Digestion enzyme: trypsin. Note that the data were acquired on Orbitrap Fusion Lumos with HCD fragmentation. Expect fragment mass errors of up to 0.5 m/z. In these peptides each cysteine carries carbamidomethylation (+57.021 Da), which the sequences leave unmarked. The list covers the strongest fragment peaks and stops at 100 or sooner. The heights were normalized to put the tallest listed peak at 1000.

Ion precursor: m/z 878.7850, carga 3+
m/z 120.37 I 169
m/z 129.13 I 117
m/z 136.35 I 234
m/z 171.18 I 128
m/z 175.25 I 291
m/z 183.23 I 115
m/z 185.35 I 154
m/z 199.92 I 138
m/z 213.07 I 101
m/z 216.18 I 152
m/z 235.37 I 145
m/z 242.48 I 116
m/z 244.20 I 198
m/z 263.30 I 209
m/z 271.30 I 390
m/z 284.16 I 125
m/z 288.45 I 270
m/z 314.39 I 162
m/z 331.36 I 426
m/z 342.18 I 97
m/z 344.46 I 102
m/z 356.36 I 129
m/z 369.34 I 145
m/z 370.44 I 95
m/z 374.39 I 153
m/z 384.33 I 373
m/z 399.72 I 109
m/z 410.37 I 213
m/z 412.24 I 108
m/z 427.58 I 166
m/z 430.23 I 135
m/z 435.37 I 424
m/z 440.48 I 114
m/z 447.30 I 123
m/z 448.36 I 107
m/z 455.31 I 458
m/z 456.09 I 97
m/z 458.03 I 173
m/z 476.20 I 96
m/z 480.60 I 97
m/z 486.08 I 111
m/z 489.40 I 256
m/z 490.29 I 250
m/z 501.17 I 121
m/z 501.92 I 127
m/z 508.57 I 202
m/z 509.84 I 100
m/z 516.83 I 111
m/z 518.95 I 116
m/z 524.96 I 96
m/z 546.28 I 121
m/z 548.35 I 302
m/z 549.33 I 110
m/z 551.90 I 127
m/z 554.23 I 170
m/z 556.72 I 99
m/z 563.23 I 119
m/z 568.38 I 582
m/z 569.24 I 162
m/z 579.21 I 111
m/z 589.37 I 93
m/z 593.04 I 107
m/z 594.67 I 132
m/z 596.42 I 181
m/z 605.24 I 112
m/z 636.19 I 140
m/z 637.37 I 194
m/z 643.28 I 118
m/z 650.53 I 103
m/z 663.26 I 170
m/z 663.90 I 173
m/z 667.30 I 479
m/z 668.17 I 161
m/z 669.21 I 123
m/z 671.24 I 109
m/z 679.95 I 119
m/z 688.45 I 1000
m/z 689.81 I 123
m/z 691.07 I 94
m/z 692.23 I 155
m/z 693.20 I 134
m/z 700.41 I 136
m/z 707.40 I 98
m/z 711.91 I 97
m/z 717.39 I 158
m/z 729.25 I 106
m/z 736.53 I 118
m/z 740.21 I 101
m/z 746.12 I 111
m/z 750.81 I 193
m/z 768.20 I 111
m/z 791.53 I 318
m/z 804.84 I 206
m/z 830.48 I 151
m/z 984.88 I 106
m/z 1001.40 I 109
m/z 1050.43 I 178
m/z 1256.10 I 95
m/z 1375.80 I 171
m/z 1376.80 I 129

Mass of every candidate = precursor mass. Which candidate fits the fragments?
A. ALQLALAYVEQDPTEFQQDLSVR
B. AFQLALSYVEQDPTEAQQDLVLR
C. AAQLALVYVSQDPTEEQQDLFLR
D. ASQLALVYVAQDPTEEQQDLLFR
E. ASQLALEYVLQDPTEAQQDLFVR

Result: C, AAQLALVYVSQDPTEEQQDLFLR. How many b and y ions match? 4 for A, 3 for B, 18 for C, 11 for D and 3 for E.

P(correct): 0.99
Peak assignments:
175.25 → y1
271.30 → b3
356.36 → a4
384.33 → b4
435.37 → y3
455.31 → b5
524.96 → y8(2+)
548.35 → y4
549.33 → y4 13C
568.38 → b6
569.24 → b6 13C
688.45 → y11(2+)
746.12 → y12(2+)
791.53 → y6
830.48 → b8
1375.80 → y11
1376.80 → y11 13C